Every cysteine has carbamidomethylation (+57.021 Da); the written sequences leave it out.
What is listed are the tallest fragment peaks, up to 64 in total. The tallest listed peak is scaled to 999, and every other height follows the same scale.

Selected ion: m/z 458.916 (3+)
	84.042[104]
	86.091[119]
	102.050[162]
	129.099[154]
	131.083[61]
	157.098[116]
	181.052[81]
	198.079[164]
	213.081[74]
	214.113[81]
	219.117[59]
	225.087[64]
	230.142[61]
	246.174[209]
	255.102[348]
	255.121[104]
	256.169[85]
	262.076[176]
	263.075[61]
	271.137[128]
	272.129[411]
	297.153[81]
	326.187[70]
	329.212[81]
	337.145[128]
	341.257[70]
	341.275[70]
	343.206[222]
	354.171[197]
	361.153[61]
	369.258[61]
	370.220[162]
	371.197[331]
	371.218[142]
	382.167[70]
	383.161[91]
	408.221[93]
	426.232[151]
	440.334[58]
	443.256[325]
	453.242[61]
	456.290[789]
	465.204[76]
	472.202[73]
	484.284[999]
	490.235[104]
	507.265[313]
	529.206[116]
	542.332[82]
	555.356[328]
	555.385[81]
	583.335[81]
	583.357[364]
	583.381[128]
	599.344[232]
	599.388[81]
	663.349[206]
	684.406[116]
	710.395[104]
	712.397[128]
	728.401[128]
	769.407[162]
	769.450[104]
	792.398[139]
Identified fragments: 507.265 = y4+, 663.349 = y6+, 792.398 = y7+, 371.197 = b3+, 484.284 = b4+, 583.357 = b5+, 712.397 = b6+, 769.407 = b7+, 490.235 = y4-NH3+, 542.332 = y5-CH4SO+, 354.171 = b3-NH3+, 426.232 = b8-NH3++, 343.206 = a3+, 456.290 = a4+, 555.356 = a5+, 684.406 = a6+, 453.242 = prec-NH3+++, 271.137 = int(GVN), 361.153 = int(VNM(+15.99)), 369.258 = int(RVL)
Suggested sequence: DRVLVEGVNM(+15.99)VK
Confidence: secure, 99%
Not ruled out: none found
Formula: C58H103N17O19S | Intensity explained: 48% | Cleavages seen: 6 of 11 | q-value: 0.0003 | Protein's organism: Bacillus subtilis

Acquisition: Sample source (organism): Bacillus subtilis. Sample details: extract: phosphopeptide enrichment. The protease used was trypsin. Mass spectrometer used: TripleTOF 5600.